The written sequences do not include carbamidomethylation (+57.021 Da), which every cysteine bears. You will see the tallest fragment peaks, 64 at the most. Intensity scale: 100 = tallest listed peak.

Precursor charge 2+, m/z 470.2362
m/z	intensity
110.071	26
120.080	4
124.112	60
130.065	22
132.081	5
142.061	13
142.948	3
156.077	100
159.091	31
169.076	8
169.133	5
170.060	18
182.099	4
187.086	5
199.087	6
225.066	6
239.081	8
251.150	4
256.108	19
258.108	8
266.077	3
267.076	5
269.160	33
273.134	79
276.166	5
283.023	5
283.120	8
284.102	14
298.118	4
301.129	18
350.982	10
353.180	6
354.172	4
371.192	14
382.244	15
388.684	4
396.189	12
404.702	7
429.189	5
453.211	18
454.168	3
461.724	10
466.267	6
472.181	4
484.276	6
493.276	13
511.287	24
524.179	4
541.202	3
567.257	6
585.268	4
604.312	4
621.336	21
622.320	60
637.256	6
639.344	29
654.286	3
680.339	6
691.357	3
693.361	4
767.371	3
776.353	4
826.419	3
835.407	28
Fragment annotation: y1 156.077; y2 269.160; y3 382.244; y4 511.287; y5 639.344; b2 301.129; b3 429.189; y2-H2O 251.150; y4-H2O 493.276; y5-H2O 621.336; y5-NH3 622.320; y6-NH3++ 404.702; b2-H2O 283.120; b2-NH3 284.102; b4-NH3 541.202; b5-NH3 654.286; b6-NH3 767.371; a2 273.134; prec-NH3++ 461.724; int QE 258.108; int QEL-H2O 353.180; int QEL 371.192; int QELL 484.276; imm. H 110.071; imm. W 159.091
Sequence: NWQELLH (99%)
PTMs: none
Chemical formula: C43H62N12O12
Monoisotopic mass: 938.4610 Da
Mass error: -3.4 ppm
Protein match: Synaptonemal complex central element protein 3 (SYCE3, A1L190)
Protein positions: 76-82
Organism: Homo sapiens
Precursor neutral mass: 938.458 Da
Stretches of unproven order: N1-W2

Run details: The sample was prepared from Homo sapiens. Fragmentation used: HCD.